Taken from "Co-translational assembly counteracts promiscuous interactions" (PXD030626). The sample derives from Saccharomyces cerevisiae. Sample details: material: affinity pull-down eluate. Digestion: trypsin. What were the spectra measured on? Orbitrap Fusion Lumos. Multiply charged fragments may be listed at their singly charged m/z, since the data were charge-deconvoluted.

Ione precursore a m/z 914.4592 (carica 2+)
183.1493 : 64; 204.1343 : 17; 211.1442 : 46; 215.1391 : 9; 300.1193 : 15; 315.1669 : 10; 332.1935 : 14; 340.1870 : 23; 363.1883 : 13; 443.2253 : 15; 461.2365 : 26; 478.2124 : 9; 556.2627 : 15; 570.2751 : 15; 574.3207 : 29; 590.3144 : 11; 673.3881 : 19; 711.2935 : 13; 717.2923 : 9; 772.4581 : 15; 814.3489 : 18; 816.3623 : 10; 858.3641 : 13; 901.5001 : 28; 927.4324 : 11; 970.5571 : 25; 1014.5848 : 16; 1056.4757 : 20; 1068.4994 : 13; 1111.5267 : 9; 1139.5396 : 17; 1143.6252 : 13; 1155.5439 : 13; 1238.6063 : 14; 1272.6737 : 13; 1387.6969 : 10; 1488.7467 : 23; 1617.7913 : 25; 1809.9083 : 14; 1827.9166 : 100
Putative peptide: PLETDEEIEVVIEQGK
Confidence: 90%
Calculated mass: 1826.9149 Da
Error: -6.1 ppm
Share of listed intensity explained: 74%
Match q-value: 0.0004
Protein: Pyruvate carboxylase 1 (PYC1, P11154)
Location: 1031-1046
Protein's organism: Saccharomyces cerevisiae
Specificity: one end was not made by the enzyme
Marked peaks: a2 at 183.1493, y2 at 204.1343, b2 at 211.1442, y3-NH3 at 315.1669, y3 at 332.1935, b3 at 340.1870, y4-H2O at 443.2253, y4 at 461.2365, b5 at 556.2627, y5 at 574.3207, y6 at 673.3881, y7 at 772.4581, b7 at 814.3489, y8 at 901.5001, b8 at 927.4324, y9 at 1014.5848, b9 at 1056.4757, y10 at 1143.6252, b10 at 1155.5439, y11 at 1272.6737, y12 at 1387.6969, y13 at 1488.7467, y14 at 1617.7913, p at 1827.9166